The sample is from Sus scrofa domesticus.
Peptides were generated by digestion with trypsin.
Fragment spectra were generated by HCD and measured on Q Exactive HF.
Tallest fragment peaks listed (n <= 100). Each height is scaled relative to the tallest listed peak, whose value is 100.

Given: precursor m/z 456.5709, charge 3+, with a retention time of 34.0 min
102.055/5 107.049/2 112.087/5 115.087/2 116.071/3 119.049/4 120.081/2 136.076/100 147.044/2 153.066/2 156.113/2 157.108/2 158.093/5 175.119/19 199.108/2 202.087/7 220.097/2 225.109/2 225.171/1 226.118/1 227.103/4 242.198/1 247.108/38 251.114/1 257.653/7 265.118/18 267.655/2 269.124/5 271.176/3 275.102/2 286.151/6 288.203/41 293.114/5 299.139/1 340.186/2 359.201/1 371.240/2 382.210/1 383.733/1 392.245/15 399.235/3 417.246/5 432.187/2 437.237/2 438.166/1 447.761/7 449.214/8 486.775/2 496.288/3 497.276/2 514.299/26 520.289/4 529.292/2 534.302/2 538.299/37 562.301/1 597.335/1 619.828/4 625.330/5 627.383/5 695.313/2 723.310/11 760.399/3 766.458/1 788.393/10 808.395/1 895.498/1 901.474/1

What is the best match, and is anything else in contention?
EYYERLPELR, 99%

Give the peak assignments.
102.055 (a1); 112.087 (R-NH3 immonium); 136.076 (Y immonium); 157.108 (y1-H2O); 158.093 (y1-NH3); 175.119 (y1); 199.108 (PE-CO internal); 227.103 (PE internal); 257.653 (y4 2+); 265.118 (a2); 271.176 (y2-NH3); 275.102 (b2-H2O); 286.151 (ER internal); 288.203 (y2); 293.114 (b2); 340.186 (LPE internal); 359.201 (y8 3+); 383.733 (y6-NH3 2+); 392.245 (y6 2+); 399.235 (y3-H2O); 417.246 (y3); 438.166 (b3-H2O); 447.761 (y7-H2O 2+); 449.214 (YER internal); 496.288 (y4-H2O); 497.276 (y4-NH3); 514.299 (y4); 529.292 (y8-H2O 2+); 538.299 (y8 2+); 562.301 (YERL internal); 619.828 (y9 2+); 627.383 (y5); 723.310 (b5-H2O); 766.458 (y6-NH3); 895.498 (y7-NH3)